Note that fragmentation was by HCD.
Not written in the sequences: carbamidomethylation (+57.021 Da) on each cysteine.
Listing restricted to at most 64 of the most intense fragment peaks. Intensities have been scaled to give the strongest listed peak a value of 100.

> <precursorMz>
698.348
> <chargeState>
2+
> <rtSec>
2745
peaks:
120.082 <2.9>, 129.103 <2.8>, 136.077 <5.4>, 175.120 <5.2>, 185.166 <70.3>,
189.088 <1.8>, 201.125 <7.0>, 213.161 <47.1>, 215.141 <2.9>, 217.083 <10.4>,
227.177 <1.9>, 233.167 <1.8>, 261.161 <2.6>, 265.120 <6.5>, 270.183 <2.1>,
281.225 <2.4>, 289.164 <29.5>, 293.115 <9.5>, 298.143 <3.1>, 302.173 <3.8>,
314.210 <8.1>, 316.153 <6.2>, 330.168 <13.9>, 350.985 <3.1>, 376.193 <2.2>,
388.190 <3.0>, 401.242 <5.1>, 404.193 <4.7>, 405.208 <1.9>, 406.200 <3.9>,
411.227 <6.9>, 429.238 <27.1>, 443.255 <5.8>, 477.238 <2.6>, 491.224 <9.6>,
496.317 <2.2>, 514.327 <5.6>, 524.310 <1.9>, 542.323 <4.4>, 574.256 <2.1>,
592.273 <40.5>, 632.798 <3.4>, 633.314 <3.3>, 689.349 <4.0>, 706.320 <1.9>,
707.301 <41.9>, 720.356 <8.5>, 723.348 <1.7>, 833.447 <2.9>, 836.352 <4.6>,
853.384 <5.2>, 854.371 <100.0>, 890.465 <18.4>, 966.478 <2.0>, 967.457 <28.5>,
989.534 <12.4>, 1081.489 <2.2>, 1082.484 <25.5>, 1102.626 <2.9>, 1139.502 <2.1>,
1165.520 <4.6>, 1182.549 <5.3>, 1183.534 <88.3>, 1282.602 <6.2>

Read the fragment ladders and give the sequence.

Precursor (2+) at m/z 698.348: neutral mass 1394.681 Da.

The y-ion series, read from the C-terminus, with a start of 19.018 (water plus a proton):
y1 175.120: +156.102 = R
y? 289.164: +114.044 = a mass that would fit N, or G + G
y? 404.193: +115.029 = D
y? 491.224: +87.031 = S
y? 592.273: +101.049 = T
y? 707.301: +115.028 = a mass that would fit D
y? 854.371: +147.070 = F
y? 967.457: +113.086 = L/I
y? 1082.484: +115.027 = D
y? 1183.534: +101.050 = T
y? 1282.602: +99.068 = V
Whole peptide (MH+) minus the last y ion: 113.09 = L/I

The b-ion series, read from the N-terminus, with a start of 1.007 (one proton):
b2 213.161: +212.154 = a gap (could be L/I + V, in either order)
b3 314.210: +101.049 = T
b4 429.238: +115.028 = D
b5 542.323: +113.085 = L/I

From these steps alone: LVTDLF[115.028]TSD[114.044]R. Each L may be isoleucine.

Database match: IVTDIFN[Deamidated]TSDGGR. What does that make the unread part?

- N[Deamidated]: calculated 115.027, observed 115.028
- GG: calculated 114.043, observed 114.044
The peptide's calculated mass is 1394.668 Da.

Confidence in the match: almost certain
Fragment matches: 120.082 is Imm-F, 175.120 is y1, 185.166 is a2, 189.088 is TS internal, 201.125 is VT internal, 213.161 is b2, 217.083 is TD internal, 233.167 is IF-CO internal, 261.161 is IF internal, 289.164 is y3, 298.143 is VTD-H2O internal, 314.210 is b3, 316.153 is VTD internal, 330.168 is TDI internal, 376.193 is DIF internal, 401.242 is a4, 404.193 is y4, 411.227 is b4-H2O, 429.238 is b4, 477.238 is TDIF internal, 491.224 is y5, 514.327 is a5, 524.310 is b5-H2O, 542.323 is b5, 592.273 is y6, 632.798 is y12-H2O++, 707.301 is y7, 854.371 is y8, 967.457 is y9, 1082.484 is y10, 1165.520 is y11-H2O, 1183.534 is y11, 1282.602 is y12